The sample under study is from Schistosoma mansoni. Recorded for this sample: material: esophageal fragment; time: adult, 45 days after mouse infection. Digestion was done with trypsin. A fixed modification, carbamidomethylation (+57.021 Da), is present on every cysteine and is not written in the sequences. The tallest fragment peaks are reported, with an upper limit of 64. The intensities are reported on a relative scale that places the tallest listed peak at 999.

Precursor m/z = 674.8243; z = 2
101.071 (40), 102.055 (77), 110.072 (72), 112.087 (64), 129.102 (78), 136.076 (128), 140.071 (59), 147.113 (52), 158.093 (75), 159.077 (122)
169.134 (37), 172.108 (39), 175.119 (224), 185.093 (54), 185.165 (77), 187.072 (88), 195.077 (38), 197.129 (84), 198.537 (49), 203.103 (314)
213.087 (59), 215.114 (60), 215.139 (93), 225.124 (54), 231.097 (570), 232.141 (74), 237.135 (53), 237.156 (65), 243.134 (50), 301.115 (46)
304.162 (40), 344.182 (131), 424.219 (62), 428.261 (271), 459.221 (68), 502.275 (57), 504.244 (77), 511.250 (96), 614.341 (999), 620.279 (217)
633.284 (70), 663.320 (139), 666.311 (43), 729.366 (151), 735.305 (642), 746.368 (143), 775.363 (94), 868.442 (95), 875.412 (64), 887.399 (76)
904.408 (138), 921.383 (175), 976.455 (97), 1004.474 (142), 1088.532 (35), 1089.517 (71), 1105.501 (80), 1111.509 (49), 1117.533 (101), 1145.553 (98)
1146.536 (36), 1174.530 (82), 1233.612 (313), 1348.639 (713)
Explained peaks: 175.119 y1 | 232.141 y2 | 428.261 y4 | 614.341 y5 | 729.366 y6 | 1233.612 y11 | 187.072 b2 | 301.115 b4 | 620.279 b6 | 735.305 b7 | 921.383 b8 | 1174.530 b11 | 158.093 y1-NH3 | 215.114 y2-NH3 | 868.442 y7-NH3 | 1088.532 y9-NH3 | 1145.553 y10-NH3 | 159.077 a2 | 1146.536 a11 | 666.311 prec-NH3(2+) | 1348.639 prec | 169.134 PV-CO internal | 197.129 PV internal | 112.087 imm. R-NH3 | 136.076 imm. Y
Proposed sequence: DAGGYRDWPVGR
Estimated confidence: confident, 99%
Chemical formula: C59H85N19O18
Calculated mass: 1347.6320 Da
Precursor error: +1.5 ppm
Intensity explained: 57%
Bonds covered: 8 of 11
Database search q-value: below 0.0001
Observed mass: 1347.634 Da
Residues whose order the peaks leave open: Y5-R6, P9-V10